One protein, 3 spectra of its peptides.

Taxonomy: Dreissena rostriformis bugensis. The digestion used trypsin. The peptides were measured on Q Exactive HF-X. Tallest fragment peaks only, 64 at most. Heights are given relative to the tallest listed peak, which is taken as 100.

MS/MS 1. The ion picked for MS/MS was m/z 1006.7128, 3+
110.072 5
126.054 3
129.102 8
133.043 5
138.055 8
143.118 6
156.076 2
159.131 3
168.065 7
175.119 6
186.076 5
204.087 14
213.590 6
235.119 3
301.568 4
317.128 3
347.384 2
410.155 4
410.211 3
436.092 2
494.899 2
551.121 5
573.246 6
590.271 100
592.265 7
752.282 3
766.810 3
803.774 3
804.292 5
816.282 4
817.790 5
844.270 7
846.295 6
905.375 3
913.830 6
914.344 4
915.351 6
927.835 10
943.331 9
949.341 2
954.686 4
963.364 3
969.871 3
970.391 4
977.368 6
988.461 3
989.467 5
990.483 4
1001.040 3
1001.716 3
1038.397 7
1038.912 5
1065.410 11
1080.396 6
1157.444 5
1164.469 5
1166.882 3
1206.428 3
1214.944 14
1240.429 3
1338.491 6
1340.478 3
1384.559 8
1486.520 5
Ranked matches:
  GVC[Carbamidomethyl]C[Carbamidomethyl]DDHVHC[Carbamidomethyl]C[Carbamidomethyl]PHGYVC[Carbamidomethyl]AEDPGTC[Carbamidomethyl]R (0.99)
Fragment annotation: 110.072: imm H, 129.102: a2, 133.043: imm C(cam), 175.119: y1, 235.119: internal PH, 317.128: b3, 436.092: internal C[Carbamidomethyl]C[Carbamidomethyl]D, 551.121: internal C[Carbamidomethyl]C[Carbamidomethyl]DD, 573.246: y5-NH3, 590.271: y5, 817.790: b13(2+), 844.270: b7, 846.295: b14(2+), 905.375: y8, 927.835: b15(2+), 943.331: b8, 954.686: y23(3+), 969.871: y16(2+), 977.368: b16(2+), 1001.040: parent-NH3(3+), 1038.397: y17(2+), 1065.410: y9, 1080.396: b9, 1164.469: y10, 1214.944: b20(2+), 1240.429: b10, 1384.559: y12

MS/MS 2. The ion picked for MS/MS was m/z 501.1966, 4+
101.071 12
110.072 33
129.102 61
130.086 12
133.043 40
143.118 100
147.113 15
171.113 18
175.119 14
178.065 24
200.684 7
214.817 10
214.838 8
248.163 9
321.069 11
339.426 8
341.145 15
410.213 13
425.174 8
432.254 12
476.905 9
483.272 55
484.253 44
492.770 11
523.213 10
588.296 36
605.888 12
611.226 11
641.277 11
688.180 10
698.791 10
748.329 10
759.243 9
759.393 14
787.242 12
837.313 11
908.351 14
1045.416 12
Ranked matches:
  AVC[Carbamidomethyl]C[Carbamidomethyl]DDHVHC[Carbamidomethyl]C[Carbamidomethyl]PENTK (0.99)
Fragment annotation: 110.072: imm H, 129.102: y1-H2O, 130.086: y1-NH3, 133.043: imm C(cam), 143.118: a2, 147.113: y1, 171.113: b2, 248.163: y2, 321.069: internal C[Carbamidomethyl]C[Carbamidomethyl], 341.145: internal PEN, 523.213: y8(2+), 588.296: y5, 611.226: y14(3+), 641.277: y10(2+), 698.791: y11(2+), 748.329: y6, 1045.416: y8

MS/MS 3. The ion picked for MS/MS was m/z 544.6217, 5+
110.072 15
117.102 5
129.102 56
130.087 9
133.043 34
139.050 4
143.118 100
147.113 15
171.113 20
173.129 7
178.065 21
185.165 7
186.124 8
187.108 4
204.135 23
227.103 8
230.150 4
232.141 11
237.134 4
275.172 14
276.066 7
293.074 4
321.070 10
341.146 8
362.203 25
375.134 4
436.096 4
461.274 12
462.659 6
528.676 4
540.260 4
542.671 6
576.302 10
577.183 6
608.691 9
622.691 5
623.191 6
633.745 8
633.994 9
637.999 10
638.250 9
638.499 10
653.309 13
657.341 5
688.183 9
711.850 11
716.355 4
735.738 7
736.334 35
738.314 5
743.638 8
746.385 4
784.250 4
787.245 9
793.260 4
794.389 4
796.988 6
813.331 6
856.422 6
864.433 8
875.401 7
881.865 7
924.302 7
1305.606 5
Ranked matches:
  AVC[Carbamidomethyl]C[Carbamidomethyl]DDHVHC[Carbamidomethyl]C[Carbamidomethyl]PENTKC[Carbamidomethyl]DVSAGK (0.99)
Fragment annotation: 110.072: imm H, 129.102: y1-H2O, 130.087: y1-NH3, 133.043: imm C(cam), 143.118: a2, 147.113: y1, 171.113: b2, 186.124: y2-H2O, 187.108: y2-NH3, 204.135: y2, 227.103: internal PE, 230.150: internal TK, 237.134: internal HV, 275.172: y3, 276.066: internal C[Carbamidomethyl]D, 293.074: internal C[Carbamidomethyl]C[Carbamidomethyl]-CO, 321.070: internal C[Carbamidomethyl]C[Carbamidomethyl], 341.146: internal PEN, 362.203: y4, 375.134: internal C[Carbamidomethyl]DV, 436.096: internal C[Carbamidomethyl]C[Carbamidomethyl]D, 461.274: y5, 540.260: y10(2+), 576.302: y6, 653.309: y12(2+), 736.334: y7, 743.638: y19(3+), 796.988: y20(3+), 813.331: y14(2+), 864.433: y8, 881.865: y15(2+), 1305.606: y12

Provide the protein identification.
Granulins domain-containing protein (DPMN_059675, A0A9D4C4F7, Dreissena polymorpha).